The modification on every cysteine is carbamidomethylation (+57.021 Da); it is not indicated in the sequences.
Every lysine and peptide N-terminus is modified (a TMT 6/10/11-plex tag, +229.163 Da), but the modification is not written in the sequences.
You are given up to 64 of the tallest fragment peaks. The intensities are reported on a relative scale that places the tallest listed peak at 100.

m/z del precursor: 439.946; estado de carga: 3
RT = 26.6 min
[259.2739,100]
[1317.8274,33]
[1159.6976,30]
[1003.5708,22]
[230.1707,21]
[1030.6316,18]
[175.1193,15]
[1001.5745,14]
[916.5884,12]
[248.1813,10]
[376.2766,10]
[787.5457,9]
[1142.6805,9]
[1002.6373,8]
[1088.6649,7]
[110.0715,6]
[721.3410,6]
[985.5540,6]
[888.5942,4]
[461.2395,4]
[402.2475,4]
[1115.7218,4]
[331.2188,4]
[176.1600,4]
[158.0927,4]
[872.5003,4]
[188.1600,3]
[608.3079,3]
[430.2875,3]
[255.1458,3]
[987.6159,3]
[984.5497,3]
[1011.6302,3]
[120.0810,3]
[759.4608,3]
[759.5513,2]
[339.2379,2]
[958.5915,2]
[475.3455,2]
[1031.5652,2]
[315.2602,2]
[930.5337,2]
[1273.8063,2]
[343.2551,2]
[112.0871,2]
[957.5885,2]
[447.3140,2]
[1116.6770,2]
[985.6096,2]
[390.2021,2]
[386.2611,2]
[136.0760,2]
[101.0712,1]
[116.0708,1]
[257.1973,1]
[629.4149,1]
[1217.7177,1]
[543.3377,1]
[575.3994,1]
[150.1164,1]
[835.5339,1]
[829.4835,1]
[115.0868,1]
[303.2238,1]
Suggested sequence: TVKENLR
Probability: 0.98
Mods: only the fixed ones; Elemental formula: C52[13C]8H106N14[15N]2O16; Bonds covered: 6 of 6; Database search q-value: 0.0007; From protein: Surfactin synthase subunit 2 (srfAB, Q04747); Species: Bacillus subtilis; Residues whose order the peaks leave open: none
Fragment ions:
1317.8274 parent
230.1707 whole tag
1030.6316 b5
175.1193 y1
916.5884 b4
787.5457 b3
1002.6373 a5
888.5942 a4
402.2475 y3
331.2188 b1
158.0927 y1-NH3
430.2875 b2
987.6159 y6
759.5513 a3
112.0871 imm R-NH3
303.2238 a1

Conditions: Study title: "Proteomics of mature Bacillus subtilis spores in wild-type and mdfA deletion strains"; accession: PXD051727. Organism of origin: Bacillus subtilis PY79. Recorded for this sample: strain: PY79; material: mature spores; extract: high pH reversed-phase peptide fraction; fraction: 5. Digestion protease: trypsin. The measurements were made on Orbitrap Fusion.